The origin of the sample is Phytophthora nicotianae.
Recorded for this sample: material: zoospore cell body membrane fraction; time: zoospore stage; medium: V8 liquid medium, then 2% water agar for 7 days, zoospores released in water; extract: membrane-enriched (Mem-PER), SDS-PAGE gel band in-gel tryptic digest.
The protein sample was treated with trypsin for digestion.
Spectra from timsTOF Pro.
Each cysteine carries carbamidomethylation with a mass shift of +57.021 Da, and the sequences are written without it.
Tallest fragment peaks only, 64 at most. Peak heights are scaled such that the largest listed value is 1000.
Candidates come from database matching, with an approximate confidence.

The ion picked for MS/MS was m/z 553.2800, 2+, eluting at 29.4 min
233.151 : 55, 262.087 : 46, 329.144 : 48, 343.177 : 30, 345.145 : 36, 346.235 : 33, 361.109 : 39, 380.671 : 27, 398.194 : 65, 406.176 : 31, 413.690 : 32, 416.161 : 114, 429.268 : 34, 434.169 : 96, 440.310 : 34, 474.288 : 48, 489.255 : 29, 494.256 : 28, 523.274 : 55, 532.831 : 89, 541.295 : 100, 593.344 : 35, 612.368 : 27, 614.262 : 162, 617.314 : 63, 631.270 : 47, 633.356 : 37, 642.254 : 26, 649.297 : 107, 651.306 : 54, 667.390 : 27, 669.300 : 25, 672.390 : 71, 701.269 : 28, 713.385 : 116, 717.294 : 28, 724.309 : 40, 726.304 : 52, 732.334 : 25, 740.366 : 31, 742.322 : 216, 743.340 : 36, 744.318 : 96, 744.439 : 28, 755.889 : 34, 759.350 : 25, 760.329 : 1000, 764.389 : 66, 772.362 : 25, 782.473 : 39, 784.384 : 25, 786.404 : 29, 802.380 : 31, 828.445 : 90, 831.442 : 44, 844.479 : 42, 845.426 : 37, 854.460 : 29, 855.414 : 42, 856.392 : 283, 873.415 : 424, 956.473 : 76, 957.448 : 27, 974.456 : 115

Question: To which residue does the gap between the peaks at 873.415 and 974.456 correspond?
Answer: gap=101.041; residue=threonine (T); residue mass=101.048

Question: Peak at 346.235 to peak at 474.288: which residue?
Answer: That is a gap of 128.053, so it matches glutamine (Q) (residue mass 128.059).

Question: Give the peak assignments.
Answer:
233.151 y2
346.235 y3
474.288 y4
672.390 y6
844.479 y8
262.087 b2
434.169 b4
760.329 b7
873.415 b8
974.456 b9
416.161 b4-H2O
614.262 b6-H2O
742.322 b7-H2O
855.414 b8-H2O
856.392 b8-NH3
957.448 b9-NH3
406.176 a4
732.334 a7
541.295 PTQIT internal

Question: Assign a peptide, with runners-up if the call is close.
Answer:
  TCTAPTQITL (99%)